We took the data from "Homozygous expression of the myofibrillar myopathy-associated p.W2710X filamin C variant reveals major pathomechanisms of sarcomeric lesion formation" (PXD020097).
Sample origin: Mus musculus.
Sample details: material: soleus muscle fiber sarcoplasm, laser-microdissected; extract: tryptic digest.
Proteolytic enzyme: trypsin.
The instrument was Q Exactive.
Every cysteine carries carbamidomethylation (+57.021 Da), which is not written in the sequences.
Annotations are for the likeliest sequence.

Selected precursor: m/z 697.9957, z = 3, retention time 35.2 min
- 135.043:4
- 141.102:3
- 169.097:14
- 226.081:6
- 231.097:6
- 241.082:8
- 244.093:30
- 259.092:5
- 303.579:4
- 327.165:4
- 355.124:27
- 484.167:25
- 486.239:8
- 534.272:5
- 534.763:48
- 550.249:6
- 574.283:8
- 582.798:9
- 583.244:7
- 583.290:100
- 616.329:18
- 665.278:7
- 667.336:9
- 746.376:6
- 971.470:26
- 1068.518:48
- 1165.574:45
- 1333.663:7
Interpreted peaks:
- y5, 616.329
- y8, 971.470
- y8 2+, 486.239
- y9, 1068.518
- y9 2+, 534.763
- y10, 1165.574
- y10 2+, 583.290
- y12, 1333.663
- y12 2+, 667.336
- y14 2+, 746.376
- b2, 259.092
- y10-H2O 2+, 574.283
- b2-H2O, 241.082
- b3-H2O, 355.124
- b4-H2O, 484.167
- a2, 231.097
- int AP-CO, 141.102
- int AP, 169.097
- int EN-H2O, 226.081
- int EN, 244.093
- int SAPA, 327.165
- int PPPEE, 550.249
- int PPEEPN[Deamidated], 665.278
First choice: EENEVSAPAPPPEEPN[Deamidated]KEK
Certainty: probable, 85%
PTMs: deamidation on N16; Calculated monoisotopic mass: 2090.9644 Da; Error: +0.4 ppm; Share of listed intensity explained: 94%; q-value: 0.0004; Protein match: Myosin-binding protein C, slow-type (Mybpc1, Q6P6L5); Position in protein: 8-26; Neutral mass: 2090.965 Da; Residues the ladder does not order: N3-V5, S6-A7, P8-A9, P12-E14, P15-K19